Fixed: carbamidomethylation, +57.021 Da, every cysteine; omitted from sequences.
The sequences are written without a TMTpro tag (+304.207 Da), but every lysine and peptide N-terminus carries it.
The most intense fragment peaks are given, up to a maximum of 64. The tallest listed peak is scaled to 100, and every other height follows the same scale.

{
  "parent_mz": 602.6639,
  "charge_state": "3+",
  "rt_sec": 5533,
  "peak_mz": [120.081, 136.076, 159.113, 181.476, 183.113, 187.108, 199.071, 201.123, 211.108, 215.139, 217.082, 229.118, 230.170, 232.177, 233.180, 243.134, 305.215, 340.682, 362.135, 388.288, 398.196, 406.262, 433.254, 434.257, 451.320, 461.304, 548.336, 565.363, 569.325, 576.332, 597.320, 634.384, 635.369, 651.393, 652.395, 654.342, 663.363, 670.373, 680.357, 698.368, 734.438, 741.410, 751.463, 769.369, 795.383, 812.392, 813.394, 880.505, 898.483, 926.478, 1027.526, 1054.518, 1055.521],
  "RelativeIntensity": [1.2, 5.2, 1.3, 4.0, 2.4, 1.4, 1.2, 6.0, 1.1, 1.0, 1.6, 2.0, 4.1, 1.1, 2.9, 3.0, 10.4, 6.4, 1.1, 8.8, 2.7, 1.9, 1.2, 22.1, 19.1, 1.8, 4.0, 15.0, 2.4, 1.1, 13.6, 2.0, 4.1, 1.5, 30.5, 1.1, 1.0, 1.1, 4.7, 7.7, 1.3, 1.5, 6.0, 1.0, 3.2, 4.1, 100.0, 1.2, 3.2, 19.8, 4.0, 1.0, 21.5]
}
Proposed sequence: EYTDLEVSNK, near certain
Molecular formula: C67[13C]14H130N14[15N]4O27; Calculated mass: 1804.9704 Da; Precursor error: -0.3 ppm; Matched intensity: 86%; Backbone bonds with an ion: 9 of 9; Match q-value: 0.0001; Precursor neutral mass: 1804.970 Da
Ions assigned: 136.076 (imm(Y)), 159.113 (internal VS-CO), 187.108 (internal VS), 199.071 (internal TD-H2O), 201.123 (internal DL-CO), 215.139 (internal LE-CO), 217.082 (internal TD), 229.118 (internal DL), 243.134 (internal LE), 305.215 (cleaved tag), 406.262 (a1), 434.257 (b1), 451.320 (y1), 548.336 (y2-NH3), 565.363 (y2), 569.325 (a2), 597.320 (b2), 634.384 (y3-H2O), 635.369 (y3-NH3), 652.395 (y3), 670.373 (a3), 680.357 (b3-H2O), 698.368 (b3), 734.438 (y4-NH3), 751.463 (y4), 795.383 (b4-H2O), 813.394 (b4), 880.505 (y5), 898.483 (a5), 926.478 (b5), 1027.526 (a6), 1055.521 (b6)

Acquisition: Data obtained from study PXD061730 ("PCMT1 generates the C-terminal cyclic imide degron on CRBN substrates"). Species in the dataset: Homo sapiens and Mus musculus. Recorded for this sample: run type: fraction series; material: hippocampus; tmt channels: wild type and Crbn knockout mice (4 each); fraction: 14. Peptides were generated by digestion with trypsin. The measurements used Orbitrap Eclipse as the mass spectrometer and HCD for fragmentation.